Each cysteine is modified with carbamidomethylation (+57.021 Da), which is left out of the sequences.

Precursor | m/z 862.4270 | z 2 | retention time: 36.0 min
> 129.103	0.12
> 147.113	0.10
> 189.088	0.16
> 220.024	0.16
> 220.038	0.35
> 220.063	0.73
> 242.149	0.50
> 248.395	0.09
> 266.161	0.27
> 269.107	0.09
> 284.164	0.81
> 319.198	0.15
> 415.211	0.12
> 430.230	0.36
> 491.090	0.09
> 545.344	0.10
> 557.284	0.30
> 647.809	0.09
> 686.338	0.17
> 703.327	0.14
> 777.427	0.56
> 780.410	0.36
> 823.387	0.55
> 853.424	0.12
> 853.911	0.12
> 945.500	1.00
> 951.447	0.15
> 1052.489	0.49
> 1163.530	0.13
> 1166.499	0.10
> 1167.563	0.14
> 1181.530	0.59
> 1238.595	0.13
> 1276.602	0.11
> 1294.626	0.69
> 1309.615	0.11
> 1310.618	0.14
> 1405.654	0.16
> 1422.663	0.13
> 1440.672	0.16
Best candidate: TSIQLETQHEAAMHK 99%
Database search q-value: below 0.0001
Protein's organism: Drosophila melanogaster
Residues whose order the peaks leave open: T1-S2
Peaks accounted for:
> 129.103	0.12 y1-H2O+
> 147.113	0.10 y1+
> 189.088	0.16 b2+
> 220.024	0.16 ?
> 220.038	0.35 ?
> 220.063	0.73 ?
> 242.149	0.50 IQ internal
> 248.395	0.09 ?
> 266.161	0.27 y2-H2O+
> 269.107	0.09 MH internal
> 284.164	0.81 b3-H2O+
> 319.198	0.15 ?
> 415.211	0.12 y3+
> 430.230	0.36 b4+
> 491.090	0.09 ?
> 545.344	0.10 ?
> 557.284	0.30 y5+
> 647.809	0.09 y11++
> 686.338	0.17 y6+
> 703.327	0.14 y12-NH3++
> 777.427	0.56 ?
> 780.410	0.36 ?
> 823.387	0.55 y7+
> 853.424	0.12 p-H2O++
> 853.911	0.12 p-NH3++
> 945.500	1.00 ?
> 951.447	0.15 y8+
> 1052.489	0.49 y9+
> 1163.530	0.13 y10-H2O+
> 1166.499	0.10 ?
> 1167.563	0.14 b10+
> 1181.530	0.59 y10+
> 1238.595	0.13 b11+
> 1276.602	0.11 y11-H2O+
> 1294.626	0.69 y11+
> 1309.615	0.11 b12+
> 1310.618	0.14 b12+ isotope
> 1405.654	0.16 y12-NH3+
> 1422.663	0.13 y12+
> 1440.672	0.16 b13+

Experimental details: Sample from Drosophila melanogaster. Sample conditions: material: flight muscle. The digesting enzyme was trypsin. Note that the data were acquired on Q Exactive HF with HCD fragmentation.